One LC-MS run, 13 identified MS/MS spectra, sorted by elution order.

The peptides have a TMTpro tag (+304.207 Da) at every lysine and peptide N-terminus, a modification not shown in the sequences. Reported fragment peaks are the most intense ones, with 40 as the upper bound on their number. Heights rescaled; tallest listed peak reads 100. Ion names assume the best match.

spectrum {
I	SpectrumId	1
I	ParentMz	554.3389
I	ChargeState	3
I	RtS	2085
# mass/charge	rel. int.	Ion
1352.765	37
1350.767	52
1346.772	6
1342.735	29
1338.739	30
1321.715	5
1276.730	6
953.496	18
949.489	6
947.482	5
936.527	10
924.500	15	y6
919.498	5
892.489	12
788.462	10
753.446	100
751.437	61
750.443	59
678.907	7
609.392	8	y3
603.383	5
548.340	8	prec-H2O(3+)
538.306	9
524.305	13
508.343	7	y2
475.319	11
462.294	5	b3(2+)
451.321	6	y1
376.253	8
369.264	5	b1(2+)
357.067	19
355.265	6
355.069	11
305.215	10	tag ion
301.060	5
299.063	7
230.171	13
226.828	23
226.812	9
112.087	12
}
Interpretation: KGEETGK, highly likely
Modified residues: only the fixed ones
Monoisotopic mass: 1659.9977 Da
Precursor error: -1.7 ppm
Matched intensity: 10%
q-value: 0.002
Organism: Bdellovibrio bacteriovorus

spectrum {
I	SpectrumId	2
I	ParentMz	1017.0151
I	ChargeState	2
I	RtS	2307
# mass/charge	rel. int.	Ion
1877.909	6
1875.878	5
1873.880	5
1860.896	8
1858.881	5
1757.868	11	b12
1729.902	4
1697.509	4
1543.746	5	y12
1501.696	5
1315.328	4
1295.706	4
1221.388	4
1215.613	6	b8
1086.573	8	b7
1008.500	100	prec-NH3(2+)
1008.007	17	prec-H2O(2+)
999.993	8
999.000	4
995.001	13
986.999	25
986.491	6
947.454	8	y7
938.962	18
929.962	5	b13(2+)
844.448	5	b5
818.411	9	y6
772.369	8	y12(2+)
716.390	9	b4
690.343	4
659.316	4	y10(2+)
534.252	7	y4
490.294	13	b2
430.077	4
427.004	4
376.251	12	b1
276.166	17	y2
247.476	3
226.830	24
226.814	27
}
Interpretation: ANPEQLEEQREETR, almost certain
Modified residues: only the fixed ones
Monoisotopic mass: 2032.0146 Da
Precursor error: +0.5 ppm
Matched intensity: 56%
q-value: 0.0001

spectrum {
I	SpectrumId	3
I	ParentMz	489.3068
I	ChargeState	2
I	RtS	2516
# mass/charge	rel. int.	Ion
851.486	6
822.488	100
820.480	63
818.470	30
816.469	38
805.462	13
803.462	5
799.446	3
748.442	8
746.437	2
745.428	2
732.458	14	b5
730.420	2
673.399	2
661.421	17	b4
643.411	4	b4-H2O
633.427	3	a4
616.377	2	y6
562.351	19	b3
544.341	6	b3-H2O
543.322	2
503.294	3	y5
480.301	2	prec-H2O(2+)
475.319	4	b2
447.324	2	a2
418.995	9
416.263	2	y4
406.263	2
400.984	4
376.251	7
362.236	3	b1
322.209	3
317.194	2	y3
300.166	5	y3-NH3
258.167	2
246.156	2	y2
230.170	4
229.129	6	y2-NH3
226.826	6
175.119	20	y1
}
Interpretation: GLSVAAR, almost certain
Modified residues: only the fixed ones
Monoisotopic mass: 976.5990 Da
Precursor error: +0.0 ppm
Matched intensity: 27%
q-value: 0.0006

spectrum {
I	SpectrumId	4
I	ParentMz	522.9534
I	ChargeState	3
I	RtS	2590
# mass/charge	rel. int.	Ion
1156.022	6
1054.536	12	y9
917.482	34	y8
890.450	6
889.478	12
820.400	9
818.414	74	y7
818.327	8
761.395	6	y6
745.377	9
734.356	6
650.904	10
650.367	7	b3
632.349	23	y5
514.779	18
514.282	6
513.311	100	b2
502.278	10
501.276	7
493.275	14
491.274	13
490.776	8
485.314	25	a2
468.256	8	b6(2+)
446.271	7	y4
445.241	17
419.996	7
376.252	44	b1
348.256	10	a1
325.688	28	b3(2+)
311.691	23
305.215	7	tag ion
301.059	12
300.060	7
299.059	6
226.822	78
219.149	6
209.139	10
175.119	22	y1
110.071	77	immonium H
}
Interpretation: AHHVGEWASLR, almost certain
Modified residues: only the fixed ones
Monoisotopic mass: 1565.8387 Da
Precursor error: -0.2 ppm
Matched intensity: 61%
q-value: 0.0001

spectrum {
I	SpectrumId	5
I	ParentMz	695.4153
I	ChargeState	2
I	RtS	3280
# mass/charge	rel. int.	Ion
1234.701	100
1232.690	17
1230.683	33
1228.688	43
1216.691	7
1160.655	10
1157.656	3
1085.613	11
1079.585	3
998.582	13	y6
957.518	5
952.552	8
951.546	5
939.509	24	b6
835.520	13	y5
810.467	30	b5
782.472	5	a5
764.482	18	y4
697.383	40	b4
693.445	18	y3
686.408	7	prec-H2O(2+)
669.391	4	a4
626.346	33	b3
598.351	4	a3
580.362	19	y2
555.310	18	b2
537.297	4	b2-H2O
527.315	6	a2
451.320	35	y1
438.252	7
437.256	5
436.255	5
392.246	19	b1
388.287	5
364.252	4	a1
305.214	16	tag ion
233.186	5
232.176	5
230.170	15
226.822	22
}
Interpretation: SYAALEK, almost certain
Modified residues: only the fixed ones
Monoisotopic mass: 1388.8161 Da
Precursor error: -0.0 ppm
Matched intensity: 52%
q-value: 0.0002

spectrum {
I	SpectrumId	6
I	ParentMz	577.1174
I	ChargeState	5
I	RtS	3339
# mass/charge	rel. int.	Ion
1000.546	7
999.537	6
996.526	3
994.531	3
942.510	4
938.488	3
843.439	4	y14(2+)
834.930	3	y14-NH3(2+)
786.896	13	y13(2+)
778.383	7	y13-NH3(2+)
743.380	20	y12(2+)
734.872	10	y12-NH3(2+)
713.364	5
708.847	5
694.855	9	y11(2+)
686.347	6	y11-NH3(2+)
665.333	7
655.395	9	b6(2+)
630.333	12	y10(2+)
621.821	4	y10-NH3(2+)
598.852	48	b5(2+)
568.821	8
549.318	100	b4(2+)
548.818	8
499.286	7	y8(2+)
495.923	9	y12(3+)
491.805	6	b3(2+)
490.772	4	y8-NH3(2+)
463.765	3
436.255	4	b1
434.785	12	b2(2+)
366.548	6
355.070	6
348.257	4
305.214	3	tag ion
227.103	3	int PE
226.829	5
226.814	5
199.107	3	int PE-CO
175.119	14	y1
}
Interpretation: MKNDVISPEFDENGRPLRR, almost certain
Modified residues: only the fixed ones
Monoisotopic mass: 2880.5525 Da
Precursor error: -0.7 ppm
Matched intensity: 78%
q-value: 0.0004

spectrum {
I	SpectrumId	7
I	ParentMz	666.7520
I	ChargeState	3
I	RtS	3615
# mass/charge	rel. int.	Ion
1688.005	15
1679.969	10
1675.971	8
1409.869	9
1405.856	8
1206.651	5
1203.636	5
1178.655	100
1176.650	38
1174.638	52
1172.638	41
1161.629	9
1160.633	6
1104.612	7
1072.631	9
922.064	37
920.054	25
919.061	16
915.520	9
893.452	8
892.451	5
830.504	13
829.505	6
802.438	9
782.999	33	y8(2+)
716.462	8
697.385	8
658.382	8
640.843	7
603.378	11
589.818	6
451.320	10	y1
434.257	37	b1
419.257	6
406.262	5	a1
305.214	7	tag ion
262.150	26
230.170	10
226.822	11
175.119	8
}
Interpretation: EPQLTELKK, highly likely
Modified residues: only the fixed ones
Monoisotopic mass: 1997.2343 Da
Precursor error: -0.0 ppm
Matched intensity: 14%
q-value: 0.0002
Further peaks fit a co-eluting peptide: NLALNIESR/2 at m/z 667.39, with y1 175.12, y2 262.15, b3 603.38, b4 716.46, y7 802.44, b5 830.50, y8 915.52, b7 1072.63

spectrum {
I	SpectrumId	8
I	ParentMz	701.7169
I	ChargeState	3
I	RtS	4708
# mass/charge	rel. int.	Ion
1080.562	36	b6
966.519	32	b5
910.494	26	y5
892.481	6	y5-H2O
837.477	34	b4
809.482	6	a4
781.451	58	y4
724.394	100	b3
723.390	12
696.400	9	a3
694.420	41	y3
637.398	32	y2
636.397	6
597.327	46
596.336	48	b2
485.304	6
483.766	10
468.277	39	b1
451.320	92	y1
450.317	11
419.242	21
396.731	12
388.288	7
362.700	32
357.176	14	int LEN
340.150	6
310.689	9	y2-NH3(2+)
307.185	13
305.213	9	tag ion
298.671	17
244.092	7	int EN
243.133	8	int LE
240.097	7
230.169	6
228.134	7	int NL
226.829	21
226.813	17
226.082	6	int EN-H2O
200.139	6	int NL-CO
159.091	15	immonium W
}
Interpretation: YQQLENLESGWK, almost certain
Modified residues: only the fixed ones
Monoisotopic mass: 2102.1293 Da
Precursor error: -0.2 ppm
Matched intensity: 72%
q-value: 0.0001

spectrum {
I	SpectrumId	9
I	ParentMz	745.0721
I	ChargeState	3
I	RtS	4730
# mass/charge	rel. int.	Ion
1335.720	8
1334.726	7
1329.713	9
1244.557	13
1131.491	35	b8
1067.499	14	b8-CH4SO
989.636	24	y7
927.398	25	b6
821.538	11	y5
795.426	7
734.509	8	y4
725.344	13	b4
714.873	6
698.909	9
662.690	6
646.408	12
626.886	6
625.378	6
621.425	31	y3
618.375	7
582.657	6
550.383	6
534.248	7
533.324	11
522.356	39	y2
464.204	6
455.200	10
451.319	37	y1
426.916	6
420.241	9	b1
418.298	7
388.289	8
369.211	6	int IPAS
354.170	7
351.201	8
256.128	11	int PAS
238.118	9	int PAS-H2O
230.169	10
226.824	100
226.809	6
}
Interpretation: DGTM[Oxidation]SDFGIPASIVAK, almost certain
Modified residues: oxidation on M4
Monoisotopic mass: 2232.1957 Da
Precursor error: -0.6 ppm
Matched intensity: 48%
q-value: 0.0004

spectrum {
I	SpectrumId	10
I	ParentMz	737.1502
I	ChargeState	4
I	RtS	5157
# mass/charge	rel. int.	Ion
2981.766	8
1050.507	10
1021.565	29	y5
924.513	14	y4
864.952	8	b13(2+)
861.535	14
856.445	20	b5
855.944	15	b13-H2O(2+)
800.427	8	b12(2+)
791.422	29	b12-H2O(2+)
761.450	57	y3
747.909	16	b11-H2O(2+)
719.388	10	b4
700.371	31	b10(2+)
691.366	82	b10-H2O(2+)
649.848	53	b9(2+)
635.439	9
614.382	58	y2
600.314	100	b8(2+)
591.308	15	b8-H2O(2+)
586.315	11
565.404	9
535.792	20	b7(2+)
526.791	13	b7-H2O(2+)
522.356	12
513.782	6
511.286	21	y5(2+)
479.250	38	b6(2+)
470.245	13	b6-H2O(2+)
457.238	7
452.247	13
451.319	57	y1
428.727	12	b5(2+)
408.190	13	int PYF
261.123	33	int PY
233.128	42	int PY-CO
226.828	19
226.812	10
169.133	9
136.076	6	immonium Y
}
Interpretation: AIDDHTLEVTLSEPVPYFYK, almost certain
Modified residues: only the fixed ones
Monoisotopic mass: 2944.5719 Da
Precursor error: -0.1 ppm
Matched intensity: 86%
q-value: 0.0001

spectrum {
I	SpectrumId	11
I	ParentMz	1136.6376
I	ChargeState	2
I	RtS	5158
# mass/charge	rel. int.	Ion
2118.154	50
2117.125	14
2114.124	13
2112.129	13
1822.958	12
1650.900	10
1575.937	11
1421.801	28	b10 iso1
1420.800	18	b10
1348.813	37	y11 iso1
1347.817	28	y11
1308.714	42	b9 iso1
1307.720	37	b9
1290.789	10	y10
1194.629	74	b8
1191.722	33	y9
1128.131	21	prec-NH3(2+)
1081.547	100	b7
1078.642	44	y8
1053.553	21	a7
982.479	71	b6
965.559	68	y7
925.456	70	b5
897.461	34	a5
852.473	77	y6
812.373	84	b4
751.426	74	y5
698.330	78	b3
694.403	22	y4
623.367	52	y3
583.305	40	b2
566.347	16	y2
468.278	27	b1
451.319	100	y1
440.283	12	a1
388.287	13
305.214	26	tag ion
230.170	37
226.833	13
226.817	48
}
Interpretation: YDDNIGVIILTGAGDK, almost certain
Modified residues: only the fixed ones
Monoisotopic mass: 2271.2608 Da
Precursor error: -0.0 ppm
Matched intensity: 85%
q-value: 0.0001

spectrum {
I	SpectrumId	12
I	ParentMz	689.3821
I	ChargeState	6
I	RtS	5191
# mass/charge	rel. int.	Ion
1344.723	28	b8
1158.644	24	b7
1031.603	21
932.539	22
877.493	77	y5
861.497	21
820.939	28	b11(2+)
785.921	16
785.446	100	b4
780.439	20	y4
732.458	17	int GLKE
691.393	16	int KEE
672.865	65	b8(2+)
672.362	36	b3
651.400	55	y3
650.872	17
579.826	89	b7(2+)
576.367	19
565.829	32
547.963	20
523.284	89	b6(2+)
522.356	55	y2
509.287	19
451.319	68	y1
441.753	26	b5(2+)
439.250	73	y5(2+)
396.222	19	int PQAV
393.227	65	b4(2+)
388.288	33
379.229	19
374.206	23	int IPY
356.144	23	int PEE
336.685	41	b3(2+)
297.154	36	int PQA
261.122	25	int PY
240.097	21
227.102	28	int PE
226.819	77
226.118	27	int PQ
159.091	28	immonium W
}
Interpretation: THEIPYIWPQAVEQQVAGLKEEVPEEAK, highly likely
Modified residues: only the fixed ones
Monoisotopic mass: 4130.2510 Da
Precursor error: -0.5 ppm
Matched intensity: 78%
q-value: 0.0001

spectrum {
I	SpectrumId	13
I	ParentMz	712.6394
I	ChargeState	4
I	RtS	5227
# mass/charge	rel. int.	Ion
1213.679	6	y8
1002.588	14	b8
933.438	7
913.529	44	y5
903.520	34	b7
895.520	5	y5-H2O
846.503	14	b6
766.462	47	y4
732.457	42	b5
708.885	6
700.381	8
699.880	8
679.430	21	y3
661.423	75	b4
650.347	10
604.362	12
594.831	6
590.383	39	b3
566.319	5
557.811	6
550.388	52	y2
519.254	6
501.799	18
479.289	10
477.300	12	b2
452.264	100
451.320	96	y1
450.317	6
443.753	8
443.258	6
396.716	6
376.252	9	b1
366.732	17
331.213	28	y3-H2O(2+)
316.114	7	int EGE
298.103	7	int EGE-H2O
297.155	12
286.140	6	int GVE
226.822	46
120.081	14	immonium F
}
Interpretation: ATLAANGVEGEVFASNVFSEVK, almost certain
Modified residues: only the fixed ones
Monoisotopic mass: 2846.5311 Da
Precursor error: -0.9 ppm
Matched intensity: 65%
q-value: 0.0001

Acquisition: The peptides result from digestion with trypsin. Measured on Orbitrap Fusion Lumos.